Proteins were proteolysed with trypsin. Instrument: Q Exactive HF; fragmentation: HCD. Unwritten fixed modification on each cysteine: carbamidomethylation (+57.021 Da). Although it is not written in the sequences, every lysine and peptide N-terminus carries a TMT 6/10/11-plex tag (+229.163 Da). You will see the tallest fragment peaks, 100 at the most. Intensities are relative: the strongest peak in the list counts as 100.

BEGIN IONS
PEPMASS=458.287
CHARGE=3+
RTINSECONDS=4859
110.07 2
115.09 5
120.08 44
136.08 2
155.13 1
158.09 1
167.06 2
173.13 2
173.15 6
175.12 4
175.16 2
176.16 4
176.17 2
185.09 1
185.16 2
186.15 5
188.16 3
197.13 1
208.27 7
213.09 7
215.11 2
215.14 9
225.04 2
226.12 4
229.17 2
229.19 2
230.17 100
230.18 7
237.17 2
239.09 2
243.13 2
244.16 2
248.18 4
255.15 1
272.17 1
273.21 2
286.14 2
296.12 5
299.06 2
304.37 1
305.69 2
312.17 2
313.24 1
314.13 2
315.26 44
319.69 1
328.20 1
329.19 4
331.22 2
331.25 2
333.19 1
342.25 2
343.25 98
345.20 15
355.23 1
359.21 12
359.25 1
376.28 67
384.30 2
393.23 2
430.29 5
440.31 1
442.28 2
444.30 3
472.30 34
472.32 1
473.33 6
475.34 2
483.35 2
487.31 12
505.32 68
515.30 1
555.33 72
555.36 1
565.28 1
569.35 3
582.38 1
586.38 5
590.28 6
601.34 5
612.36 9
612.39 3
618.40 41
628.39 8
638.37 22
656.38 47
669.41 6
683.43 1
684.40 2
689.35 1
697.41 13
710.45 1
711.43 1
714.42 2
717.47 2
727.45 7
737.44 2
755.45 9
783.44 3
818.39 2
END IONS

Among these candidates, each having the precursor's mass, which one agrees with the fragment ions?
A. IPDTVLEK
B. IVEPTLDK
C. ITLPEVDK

IPDTVLEK, candidate A.

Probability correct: 99%
Ions assigned: 185.09 = PD-CO internal, 213.09 = PD internal, 215.14 = LE-CO internal, 230.17 = tag ion, 243.13 = LE internal, 244.16 = y2-H2O(2+), 296.12 = PDT-H2O internal, 314.13 = PDT internal, 315.26 = a1, 343.25 = b1, 359.25 = y1-NH3, 376.28 = y1, 440.31 = b2, 487.31 = y2-H2O, 505.32 = y2, 555.33 = b3, 618.40 = y3, 628.39 = a4, 638.37 = b4-H2O, 656.38 = b4, 717.47 = y4, 727.45 = a5, 737.44 = b5-H2O, 755.45 = b5